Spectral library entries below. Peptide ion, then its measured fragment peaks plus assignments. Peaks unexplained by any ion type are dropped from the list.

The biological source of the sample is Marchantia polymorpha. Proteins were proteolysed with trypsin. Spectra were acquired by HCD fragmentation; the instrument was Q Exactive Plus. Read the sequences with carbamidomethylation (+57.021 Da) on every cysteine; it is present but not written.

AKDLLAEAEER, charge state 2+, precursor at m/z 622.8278
• 175.119 | 11 y1
• 183.113 | 6 b2-NH3
• 200.139 | 37 b2
• 201.122 | 3 int. DL-CO
• 229.119 | 5 int. DL
• 254.113 | 3 int. AEA-H2O
• 272.123 | 9 int. AEA
• 297.155 | 7 b3-H2O
• 304.161 | 19 y2
• 315.165 | 31 b3
• 342.203 | 6 int. DLL
• 357.213 | 3 int. KDL
• 385.207 | 22 int. LAEA
• 400.256 | 6 a4
• 410.240 | 4 b4-H2O
• 413.238 | 3 int. DLLA
• 428.249 | 16 b4
• 433.203 | 4 y3
• 470.294 | 4 int. KDLL
• 504.240 | 16 y4
• 513.338 | 8 a5
• 541.332 | 13 b5
• 587.309 | 17 y10++
• 612.369 | 5 b6
• 613.820 | 4 prec-H2O++
• 633.283 | 28 y5
• 704.319 | 100 y6
• 817.404 | 68 y7
• 930.489 | 40 y8
• 941.486 | 3 b9
• 1045.514 | 97 y9
Estimated confidence: near certain, 99%